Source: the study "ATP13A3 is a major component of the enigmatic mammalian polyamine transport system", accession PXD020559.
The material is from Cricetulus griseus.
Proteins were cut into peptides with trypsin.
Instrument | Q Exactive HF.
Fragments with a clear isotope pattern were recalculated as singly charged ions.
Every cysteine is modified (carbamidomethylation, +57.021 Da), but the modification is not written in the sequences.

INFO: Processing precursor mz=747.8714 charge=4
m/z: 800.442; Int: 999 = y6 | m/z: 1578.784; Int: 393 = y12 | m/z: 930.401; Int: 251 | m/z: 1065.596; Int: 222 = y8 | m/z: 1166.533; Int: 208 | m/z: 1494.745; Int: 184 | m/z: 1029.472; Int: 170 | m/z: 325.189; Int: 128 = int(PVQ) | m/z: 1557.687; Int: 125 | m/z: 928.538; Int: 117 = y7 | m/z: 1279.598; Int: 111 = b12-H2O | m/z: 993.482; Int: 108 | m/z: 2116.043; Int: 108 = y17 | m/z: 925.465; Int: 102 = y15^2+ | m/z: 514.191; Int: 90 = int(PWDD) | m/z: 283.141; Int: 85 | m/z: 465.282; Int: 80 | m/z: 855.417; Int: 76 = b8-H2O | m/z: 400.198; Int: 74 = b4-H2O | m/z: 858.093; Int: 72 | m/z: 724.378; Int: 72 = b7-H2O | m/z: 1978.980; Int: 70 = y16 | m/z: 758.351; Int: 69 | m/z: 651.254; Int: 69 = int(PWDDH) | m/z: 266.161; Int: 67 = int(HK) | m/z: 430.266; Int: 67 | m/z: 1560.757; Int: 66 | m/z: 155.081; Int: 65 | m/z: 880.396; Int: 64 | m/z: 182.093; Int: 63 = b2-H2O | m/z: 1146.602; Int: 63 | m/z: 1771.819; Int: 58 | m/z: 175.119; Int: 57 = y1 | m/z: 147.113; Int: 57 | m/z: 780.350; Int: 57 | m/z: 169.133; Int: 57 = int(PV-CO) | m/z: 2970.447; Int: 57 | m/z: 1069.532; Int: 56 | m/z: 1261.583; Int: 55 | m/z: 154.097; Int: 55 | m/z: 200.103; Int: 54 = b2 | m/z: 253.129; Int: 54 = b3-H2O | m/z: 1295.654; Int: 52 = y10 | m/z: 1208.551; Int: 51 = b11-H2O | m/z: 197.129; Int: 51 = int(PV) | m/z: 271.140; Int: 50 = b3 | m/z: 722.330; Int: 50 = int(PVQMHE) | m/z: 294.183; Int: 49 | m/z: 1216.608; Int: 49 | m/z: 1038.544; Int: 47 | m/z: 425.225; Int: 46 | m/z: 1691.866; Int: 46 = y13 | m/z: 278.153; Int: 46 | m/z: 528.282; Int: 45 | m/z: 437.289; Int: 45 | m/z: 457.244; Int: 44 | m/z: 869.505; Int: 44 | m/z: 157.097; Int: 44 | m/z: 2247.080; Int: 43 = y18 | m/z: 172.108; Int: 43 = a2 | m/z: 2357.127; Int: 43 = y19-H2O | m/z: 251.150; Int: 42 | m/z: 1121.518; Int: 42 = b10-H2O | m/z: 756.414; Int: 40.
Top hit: QAAFPVQMHESALPWDDHKPQITWR, confident, 99%
Chemical formula: C136H198N38O37S | Calculated monoisotopic mass: 2987.4501 Da | Matched intensity: 57% | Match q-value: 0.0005 | Protein: Elongator complex protein 1 (Elp1, G3H9F5) | Taxon: Cricetulus griseus | Observed mass: 2987.456 Da | Residues whose order the peaks leave open: Q1-A2, F4-Q7, S11-A12, P14-W15, P20-W24